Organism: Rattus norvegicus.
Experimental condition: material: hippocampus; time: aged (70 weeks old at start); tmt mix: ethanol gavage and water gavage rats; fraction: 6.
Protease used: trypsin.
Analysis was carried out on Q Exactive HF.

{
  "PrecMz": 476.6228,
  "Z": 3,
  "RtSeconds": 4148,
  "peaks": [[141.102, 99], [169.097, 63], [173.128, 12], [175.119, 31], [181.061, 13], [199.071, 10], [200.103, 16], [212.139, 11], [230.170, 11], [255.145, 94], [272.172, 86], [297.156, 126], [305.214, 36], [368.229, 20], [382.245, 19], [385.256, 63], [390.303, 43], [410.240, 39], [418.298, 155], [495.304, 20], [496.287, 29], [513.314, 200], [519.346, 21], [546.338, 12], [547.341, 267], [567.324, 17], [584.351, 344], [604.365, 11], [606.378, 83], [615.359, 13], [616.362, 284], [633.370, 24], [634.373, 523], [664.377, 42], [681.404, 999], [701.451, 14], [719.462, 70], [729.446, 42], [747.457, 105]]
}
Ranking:
- [TMTpro]-LESLPAQLPR (prob. 99%)
Modifications: a TMTpro tag on the N-terminus | Molecular formula: C58[13C]7H111N15[15N]2O18 | Intensity explained: 96% | Bond coverage: 9 of 9 | Measured neutral mass: 1426.847 Da
Explained peaks: internal-PA-CO (141.102) | internal-PA (169.097) | y1 (175.119) | internal-AQ (200.103) | y2-NH3 (255.145) | y2 (272.172) | internal-PAQ (297.156) | tag ion (305.214) | y3-NH3 (368.229) | y3 (385.256) | a1 (390.303) | internal-LPAQ (410.240) | b1 (418.298) | y4-H2O (495.304) | y4-NH3 (496.287) | y4 (513.314) | a2 (519.346) | b2 (547.341) | y5-NH3 (567.324) | y5 (584.351) | a3 (606.378) | b3-H2O (616.362) | b3 (634.373) | y6-NH3 (664.377) | y6 (681.404) | a4 (719.462) | b4-H2O (729.446) | b4 (747.457)